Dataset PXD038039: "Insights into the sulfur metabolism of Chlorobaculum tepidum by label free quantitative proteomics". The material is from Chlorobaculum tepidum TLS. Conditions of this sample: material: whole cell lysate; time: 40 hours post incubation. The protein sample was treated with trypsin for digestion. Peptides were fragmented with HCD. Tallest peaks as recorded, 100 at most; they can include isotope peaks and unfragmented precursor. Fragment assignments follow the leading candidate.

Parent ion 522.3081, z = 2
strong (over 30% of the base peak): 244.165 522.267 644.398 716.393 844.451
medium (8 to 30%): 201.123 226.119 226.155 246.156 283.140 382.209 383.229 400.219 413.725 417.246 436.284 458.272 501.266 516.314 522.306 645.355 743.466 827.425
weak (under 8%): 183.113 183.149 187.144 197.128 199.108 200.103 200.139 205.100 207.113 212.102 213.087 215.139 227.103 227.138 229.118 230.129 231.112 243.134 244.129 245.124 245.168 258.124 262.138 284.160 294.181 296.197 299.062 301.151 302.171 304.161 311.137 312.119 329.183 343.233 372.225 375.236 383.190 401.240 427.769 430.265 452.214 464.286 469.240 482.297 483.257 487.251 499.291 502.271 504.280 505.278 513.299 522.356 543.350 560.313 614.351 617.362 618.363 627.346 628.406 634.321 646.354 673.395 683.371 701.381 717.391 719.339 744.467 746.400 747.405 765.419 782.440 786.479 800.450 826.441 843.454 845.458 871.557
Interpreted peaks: y2 (244.17), y3 (343.23), y4 (430.27), y5 (543.35), y6 (644.40), y7 (743.47), y8 (871.56), y8++ (436.28), b3 (301.15), b4 (400.22), b5 (501.27), b6 (614.35), b7 (701.38), b8 (800.45), y2-H2O (226.16), y2-NH3 (227.14), y8-NH3++ (427.77), b3-H2O (283.14), b4-H2O (382.21), b4-NH3 (383.19), b5-H2O (483.26), b7-H2O (683.37), b8-H2O (782.44), a4 (372.23), parent-H2O++ (513.30), parent++ (522.31), internal VT-H2O (183.11), internal TI-CO (187.14), internal VP (197.13), internal VT (201.12), internal TI (215.14), internal DK (244.13), internal SVP (284.16), internal TIS (302.17), internal VTIS (401.24), y2 iso1 (245.17), b5 iso1 (502.27), y7 iso1 (744.47)
Sequence: GDKVTISVPK
Probability: 99%
Calculated mass: 1042.6023 Da
Error: -0.6 ppm
Cleavages seen: 7 of 9
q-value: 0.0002
Protein match: Transcription elongation factor GreA (greA, Q8KCH5)
Residues: 137-146
Protein's organism: Chlorobaculum tepidum
Termini: one end was not made by the enzyme